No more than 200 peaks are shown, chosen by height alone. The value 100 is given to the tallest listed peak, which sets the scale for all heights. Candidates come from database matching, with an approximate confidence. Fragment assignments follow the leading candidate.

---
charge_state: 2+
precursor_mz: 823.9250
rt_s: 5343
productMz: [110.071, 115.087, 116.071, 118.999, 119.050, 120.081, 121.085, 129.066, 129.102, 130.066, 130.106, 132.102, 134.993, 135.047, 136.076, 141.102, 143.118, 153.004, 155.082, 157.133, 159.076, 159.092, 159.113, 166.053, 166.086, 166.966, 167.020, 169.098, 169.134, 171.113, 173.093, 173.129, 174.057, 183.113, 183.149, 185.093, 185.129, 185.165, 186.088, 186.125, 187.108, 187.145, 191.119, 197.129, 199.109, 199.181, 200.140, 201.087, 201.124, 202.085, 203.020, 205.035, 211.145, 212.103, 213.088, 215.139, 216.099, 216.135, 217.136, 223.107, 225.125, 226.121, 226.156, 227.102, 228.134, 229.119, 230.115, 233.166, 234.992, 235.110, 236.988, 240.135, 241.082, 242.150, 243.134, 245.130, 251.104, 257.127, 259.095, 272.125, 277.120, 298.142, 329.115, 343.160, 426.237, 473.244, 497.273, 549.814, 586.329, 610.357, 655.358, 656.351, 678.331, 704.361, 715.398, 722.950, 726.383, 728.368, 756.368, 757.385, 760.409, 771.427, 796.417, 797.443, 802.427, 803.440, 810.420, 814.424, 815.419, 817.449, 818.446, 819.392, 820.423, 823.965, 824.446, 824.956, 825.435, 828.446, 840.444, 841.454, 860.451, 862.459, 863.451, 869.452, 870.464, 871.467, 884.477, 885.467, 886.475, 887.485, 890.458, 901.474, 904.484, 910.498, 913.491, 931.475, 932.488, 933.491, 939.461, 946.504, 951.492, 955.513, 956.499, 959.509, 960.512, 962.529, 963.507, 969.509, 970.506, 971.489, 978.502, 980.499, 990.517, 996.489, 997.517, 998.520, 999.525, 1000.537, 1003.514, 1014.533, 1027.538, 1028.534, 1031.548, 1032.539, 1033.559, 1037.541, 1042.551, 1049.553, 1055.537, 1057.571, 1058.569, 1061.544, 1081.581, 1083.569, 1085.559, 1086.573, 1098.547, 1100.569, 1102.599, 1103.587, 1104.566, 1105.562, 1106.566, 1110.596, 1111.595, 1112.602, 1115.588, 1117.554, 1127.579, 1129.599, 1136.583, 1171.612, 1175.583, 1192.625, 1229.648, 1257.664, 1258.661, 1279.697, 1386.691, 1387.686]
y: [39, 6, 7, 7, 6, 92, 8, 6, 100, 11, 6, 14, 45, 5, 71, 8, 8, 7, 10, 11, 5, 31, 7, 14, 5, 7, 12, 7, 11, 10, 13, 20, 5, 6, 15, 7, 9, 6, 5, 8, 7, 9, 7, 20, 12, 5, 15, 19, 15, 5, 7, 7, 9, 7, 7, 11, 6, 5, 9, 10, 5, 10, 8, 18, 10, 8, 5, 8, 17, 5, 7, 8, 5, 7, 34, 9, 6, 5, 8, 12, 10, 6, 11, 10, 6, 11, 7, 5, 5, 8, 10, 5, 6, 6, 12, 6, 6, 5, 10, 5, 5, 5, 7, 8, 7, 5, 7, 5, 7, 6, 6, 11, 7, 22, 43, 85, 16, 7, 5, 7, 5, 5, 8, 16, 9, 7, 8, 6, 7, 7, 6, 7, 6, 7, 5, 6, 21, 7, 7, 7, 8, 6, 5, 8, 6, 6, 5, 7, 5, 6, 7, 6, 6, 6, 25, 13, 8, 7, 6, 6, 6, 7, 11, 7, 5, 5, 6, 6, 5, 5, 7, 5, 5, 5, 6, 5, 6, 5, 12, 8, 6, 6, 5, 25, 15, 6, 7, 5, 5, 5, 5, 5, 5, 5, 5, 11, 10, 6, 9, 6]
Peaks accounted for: 132.102 = y1 +L, 1028.534 = y8, 201.087 = b2 +AE, 272.125 = b3 +A, 343.160 = b4 +A, 756.368 = b7 +IYH, 869.452 = b8 +L, 997.517 = b9 +Q, 1110.596 = b10 +L, 1257.664 = b11 +F, 243.134 = y2-H2O, 173.093 = a2, 728.368 = a7, 841.454 = a8, 969.509 = a9, 815.419 = precursor-NH3^2+, 110.071 = immonium H, 120.081 = immonium F, 136.076 = immonium Y, 121.085 = immonium F isotope, 970.506 = a9 isotope, 998.520 = b9 isotope, 999.525 = b9 2nd isotope, 1000.537 = b9 3rd isotope, 1111.595 = b10 isotope, 1112.602 = b10 2nd isotope, 1258.661 = b11 isotope
Putative peptide: AEAAIYHLQLFEEL
Confidence: confident
Elemental formula: C77H115N17O23 | Share of listed intensity explained: 24% | Bond coverage: 10 of 13 | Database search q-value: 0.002 | Protein match: Pyruvate kinase PKM (PKM, P14618) | Neutral mass: 1645.835 Da | Order taken from the database: A1-E2, I5-Y6

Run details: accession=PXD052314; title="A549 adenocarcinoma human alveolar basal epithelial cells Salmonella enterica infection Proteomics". Species listed for the study: Escherichia coli and Homo sapiens. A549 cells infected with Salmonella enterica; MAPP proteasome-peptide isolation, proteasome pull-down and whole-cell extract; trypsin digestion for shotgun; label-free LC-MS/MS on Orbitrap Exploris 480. Experimental condition: strain: A549; material: cells. Measurement was carried out with no protease digestion. Mass spectrometer: Orbitrap Exploris 480. Fragmentation method: HCD.